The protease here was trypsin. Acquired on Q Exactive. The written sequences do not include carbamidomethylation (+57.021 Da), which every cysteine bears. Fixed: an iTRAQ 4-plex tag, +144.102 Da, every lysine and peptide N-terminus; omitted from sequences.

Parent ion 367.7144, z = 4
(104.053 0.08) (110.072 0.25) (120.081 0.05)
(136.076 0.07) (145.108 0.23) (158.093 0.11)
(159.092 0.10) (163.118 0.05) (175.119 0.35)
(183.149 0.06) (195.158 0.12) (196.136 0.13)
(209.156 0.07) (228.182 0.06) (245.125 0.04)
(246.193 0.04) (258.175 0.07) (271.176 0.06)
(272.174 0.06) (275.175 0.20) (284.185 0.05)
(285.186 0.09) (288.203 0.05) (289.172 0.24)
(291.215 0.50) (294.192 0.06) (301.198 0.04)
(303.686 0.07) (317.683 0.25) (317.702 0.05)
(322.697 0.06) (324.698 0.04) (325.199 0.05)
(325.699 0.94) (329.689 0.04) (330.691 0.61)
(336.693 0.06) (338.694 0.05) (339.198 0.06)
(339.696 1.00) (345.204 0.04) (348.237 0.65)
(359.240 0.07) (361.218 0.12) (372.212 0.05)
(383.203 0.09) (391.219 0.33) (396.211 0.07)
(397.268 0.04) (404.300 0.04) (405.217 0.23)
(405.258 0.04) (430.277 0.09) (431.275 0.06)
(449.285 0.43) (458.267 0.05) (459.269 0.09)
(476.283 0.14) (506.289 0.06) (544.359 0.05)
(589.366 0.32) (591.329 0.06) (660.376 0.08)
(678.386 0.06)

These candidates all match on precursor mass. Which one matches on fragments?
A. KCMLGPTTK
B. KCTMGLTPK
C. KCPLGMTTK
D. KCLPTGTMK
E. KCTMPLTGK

Candidate E. Matched ions (b and y): 3 for A, 6 for B, 3 for C, 3 for D and 8 for E.

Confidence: firm, 99%
Marked peaks:
- y1, 291.215
- y2, 348.237
- y3, 449.285
- b1++, 209.156
- b2++, 289.172
- b3, 678.386
- b3++, 339.696
- b4++, 405.217
- y3-H2O, 431.275
- y4-H2O, 544.359
- b3-H2O, 660.376
- b3-H2O++, 330.691
- b4-H2O++, 396.211
- immonium M, 104.053
- cleaved tag, 145.108